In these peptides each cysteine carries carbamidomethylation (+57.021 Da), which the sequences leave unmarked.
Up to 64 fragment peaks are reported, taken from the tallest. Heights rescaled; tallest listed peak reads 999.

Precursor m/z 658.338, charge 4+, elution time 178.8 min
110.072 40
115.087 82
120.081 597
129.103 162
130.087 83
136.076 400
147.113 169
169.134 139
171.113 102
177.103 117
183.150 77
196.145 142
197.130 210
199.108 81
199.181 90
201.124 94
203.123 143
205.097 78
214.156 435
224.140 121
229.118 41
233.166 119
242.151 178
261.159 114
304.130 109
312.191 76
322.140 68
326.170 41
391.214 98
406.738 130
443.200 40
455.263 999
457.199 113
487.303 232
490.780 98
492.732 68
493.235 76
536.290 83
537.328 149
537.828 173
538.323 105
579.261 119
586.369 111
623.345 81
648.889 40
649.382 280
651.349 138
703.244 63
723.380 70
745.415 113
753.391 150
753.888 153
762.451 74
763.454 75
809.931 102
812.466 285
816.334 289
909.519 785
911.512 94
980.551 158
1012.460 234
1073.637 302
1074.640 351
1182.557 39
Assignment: LN[Deamidated]DGHFMPVLGFGTYAPPEVPRSK (confidence 0.99)
Chemical formula: C121H180N30O34S
Explained intensity: 61%
Bond coverage: 13 of 23
Source protein: Aldo-keto reductase family 1 member C3 (AKR1C3, P42330)
Location: 10-33
Organism: Homo sapiens
Fragment assignments:
110.072 40 immonium H
115.087 82 ?
120.081 597 immonium F
129.103 162 y1-H2O
130.087 83 y1-NH3
136.076 400 immonium Y
147.113 169 y1
169.134 139 int. PV-CO
171.113 102 int. LG
177.103 117 int. GF-CO
183.150 77 ?
196.145 142 ?
197.130 210 int. PV
199.108 81 ?
199.181 90 ?
201.124 94 a2
203.123 143 ?
205.097 78 int. GF
214.156 435 ?
224.140 121 ?
229.118 41 b2
233.166 119 ?
242.151 178 ?
261.159 114 ?
304.130 109 int. GTY-H2O
312.191 76 ?
322.140 68 int. GTY
326.170 41 int. PEV
391.214 98 ?
406.738 130 y7++
443.200 40 ?
455.263 999 y8++
457.199 113 b8++
487.303 232 y4
490.780 98 y9++
492.732 68 ?
493.235 76 ?
536.290 83 ?
537.328 149 ?
537.828 173 ?
538.323 105 ?
579.261 119 ?
586.369 111 y5
623.345 81 ?
648.889 40 ?
649.382 280 ?
651.349 138 y12++
703.244 63 ?
723.380 70 ?
745.415 113 ?
753.391 150 y14++
753.888 153 y14++ isotope
762.451 74 ?
763.454 75 ?
809.931 102 y15++
812.466 285 y7
816.334 289 b7
909.519 785 y8
911.512 94 ?
980.551 158 y9
1012.460 234 b9
1073.637 302 ?
1074.640 351 ?
1182.557 39 b11

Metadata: Organism of origin: Homo sapiens. Sample conditions: method: Q Exactive, LC-MS/MS. enzyme=trypsin. Fragmentation used: HCD.